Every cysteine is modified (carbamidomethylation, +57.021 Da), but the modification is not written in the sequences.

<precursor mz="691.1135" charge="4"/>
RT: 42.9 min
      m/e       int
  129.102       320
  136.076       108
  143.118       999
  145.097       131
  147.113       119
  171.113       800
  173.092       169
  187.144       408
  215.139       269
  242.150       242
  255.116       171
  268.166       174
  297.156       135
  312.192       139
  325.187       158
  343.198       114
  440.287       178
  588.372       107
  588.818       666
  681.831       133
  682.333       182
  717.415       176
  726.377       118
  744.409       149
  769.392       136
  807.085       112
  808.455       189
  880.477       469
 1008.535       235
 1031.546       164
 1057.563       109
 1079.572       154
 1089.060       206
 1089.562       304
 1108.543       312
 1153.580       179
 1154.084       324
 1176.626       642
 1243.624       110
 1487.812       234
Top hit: GLATLEDGM(ox)EIKPLTPAQYEEALKK (99%)
Mods: oxidation on M9 | Formula: C122H201N29O41S | Theoretical neutral mass: 2760.4255 Da | Intensity explained: 88% | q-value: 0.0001 | Neutral mass: 2760.425 Da | Order not shown by the fragments: G1-L2, G8-I11, P13-T15, E21-K24
Peaks accounted for:
y1-H2O	129.102
imm Y	136.076
a2	143.118
internal AT-CO	145.097
y1	147.113
b2	171.113
internal AT	173.092
internal TL-CO	187.144
internal TL	215.139
b3	242.150
internal PAQ	297.156
internal PLT	312.192
b4-H2O	325.187
b4	343.198
internal KPLT	440.287
y5	588.372
y10²⁺	588.818
y6	717.415
y19³⁺	726.377
y13²⁺	744.409
y20³⁺	769.392
y21³⁺	807.085
y14²⁺	808.455
y7	880.477
y8	1008.535
y18²⁺	1031.546
y9	1079.572
y19²⁺	1089.060
y19²⁺ M+1	1089.562
y20²⁺	1153.580
y20²⁺ M+1	1154.084
y10	1176.626
y13	1487.812

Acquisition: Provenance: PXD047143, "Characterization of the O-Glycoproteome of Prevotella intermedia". The sample under study is from Prevotella intermedia ATCC 25611 = DSM 20706. Experimental condition: strain: ATCC 25611. Digestion enzyme: trypsin. Spectrometer: Orbitrap Fusion Lumos.